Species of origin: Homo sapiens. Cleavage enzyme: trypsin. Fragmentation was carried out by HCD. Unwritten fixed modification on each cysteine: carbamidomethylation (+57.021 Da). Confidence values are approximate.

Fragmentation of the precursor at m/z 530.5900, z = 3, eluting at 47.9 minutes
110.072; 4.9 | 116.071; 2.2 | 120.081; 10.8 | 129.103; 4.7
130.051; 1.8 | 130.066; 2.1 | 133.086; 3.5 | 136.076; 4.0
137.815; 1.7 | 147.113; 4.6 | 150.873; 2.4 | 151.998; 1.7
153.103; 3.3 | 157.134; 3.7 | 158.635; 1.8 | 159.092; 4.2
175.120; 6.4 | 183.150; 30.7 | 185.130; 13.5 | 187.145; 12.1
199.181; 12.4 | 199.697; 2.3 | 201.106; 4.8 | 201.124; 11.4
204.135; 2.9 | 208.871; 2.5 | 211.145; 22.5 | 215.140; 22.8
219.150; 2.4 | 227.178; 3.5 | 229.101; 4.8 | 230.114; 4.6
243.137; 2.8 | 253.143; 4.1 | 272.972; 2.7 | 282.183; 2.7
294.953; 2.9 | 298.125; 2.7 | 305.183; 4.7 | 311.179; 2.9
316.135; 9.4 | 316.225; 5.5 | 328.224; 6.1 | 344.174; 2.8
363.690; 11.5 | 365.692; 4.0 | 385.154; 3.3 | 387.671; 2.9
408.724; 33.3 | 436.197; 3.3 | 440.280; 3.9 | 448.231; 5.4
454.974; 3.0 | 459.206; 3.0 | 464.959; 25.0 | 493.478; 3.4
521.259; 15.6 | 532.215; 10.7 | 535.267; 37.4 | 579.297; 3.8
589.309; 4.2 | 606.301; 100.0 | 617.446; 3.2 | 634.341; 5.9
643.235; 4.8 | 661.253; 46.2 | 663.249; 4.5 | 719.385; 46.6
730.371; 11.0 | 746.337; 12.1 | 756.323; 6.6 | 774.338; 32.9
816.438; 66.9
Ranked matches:
  PMSSEELPLASSWR, 90%
Molecular formula: C69H108N18O23S | Mass error: -4.6 ppm | Matched intensity: 68% | Protein: 3'-5' RNA helicase YTHDC2 (YTHDC2, Q9H6S0) | Location: 1181-1194 | Taxon: Homo sapiens | Precursor neutral mass: 1588.748 Da | Residues whose order the peaks leave open: P1-M2, S4-E5, S12-W13
Fragment ions: 606.301: y5, 816.438: y7, 719.385: y6, 661.253: b6, 535.267: y4, 408.724: y7²⁺, 774.338: b7, 183.150: internal-LP-CO, 215.140: internal-EL-CO, 211.145: internal-LP, 185.130: internal-LA, 532.215: b5, 316.135: b3, 756.323: b7-H2O, 175.120: y1, 448.231: y3, 201.106: a2, 643.235: b6-H2O, 229.101: b2, 159.092: Imm-W, 157.134: internal-LA-CO, 385.154: b4-H2O, 344.174: y2-NH3, 243.137: internal-EL, 298.125: b3-H2O, 282.183: internal-PLA